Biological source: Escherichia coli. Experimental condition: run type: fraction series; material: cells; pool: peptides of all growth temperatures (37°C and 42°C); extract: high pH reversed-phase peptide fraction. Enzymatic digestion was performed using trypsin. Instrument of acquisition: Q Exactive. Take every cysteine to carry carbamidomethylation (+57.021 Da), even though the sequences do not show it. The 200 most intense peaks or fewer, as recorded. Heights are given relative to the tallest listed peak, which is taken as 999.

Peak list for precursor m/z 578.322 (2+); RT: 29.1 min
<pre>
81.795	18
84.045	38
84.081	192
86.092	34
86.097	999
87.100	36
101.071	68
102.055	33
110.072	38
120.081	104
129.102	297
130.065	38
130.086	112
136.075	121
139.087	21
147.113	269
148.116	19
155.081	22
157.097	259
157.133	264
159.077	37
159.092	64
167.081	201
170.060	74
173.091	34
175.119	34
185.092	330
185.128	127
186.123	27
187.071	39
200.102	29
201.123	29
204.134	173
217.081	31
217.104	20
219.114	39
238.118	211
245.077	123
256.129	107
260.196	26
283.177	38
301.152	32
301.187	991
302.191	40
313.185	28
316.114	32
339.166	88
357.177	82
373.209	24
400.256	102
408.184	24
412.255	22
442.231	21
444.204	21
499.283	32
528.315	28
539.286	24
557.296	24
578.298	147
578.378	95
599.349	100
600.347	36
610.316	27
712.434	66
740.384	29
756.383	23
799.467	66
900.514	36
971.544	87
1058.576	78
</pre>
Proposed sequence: PSATSLAQVPGK
Match confidence: very high, 99%
Bonds covered: 11 of 11; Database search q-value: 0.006; From protein: D-alanine--D-alanine ligase A (ddlA, P0A6J9); Residues: 71-82; Order not shown by the fragments: none
Interpreted peaks: 86.10 immonium L/I, 301.19 y3, 185.09 b2, 129.10 y1-H2O, 147.11 y1, 157.13 internal LA-CO, 157.10 a2, 238.12 b3-H2O, 167.08 b2-H2O, 84.08 immonium K-NH3, 204.13 y2, 185.13 internal LA, 130.09 y1-NH3, 256.13 b3, 400.26 y4, 599.35 y6, 339.17 b4-H2O, 971.54 y10, 357.18 b4, 1058.58 y11, 101.07 immonium Q, 799.47 y8, 712.43 y7, 302.19 y3+i, 84.05 immonium Q-NH3, 283.18 y3-H2O, 159.08 internal SA, 600.35 y6+i, 87.10 immonium L/I+i, 900.51 y9, 173.09 internal AT, 200.10 internal AQ, 201.12 internal SL, 528.32 y5, 313.19 internal LAQ, 610.32 b7-H2O, 186.12 y2-H2O, 539.29 b6-H2O, 373.21 internal ATSL, 557.30 b6, 756.38 b8, 412.26 internal LAQV, 155.08 internal PG, 444.20 b5, 148.12 y1+i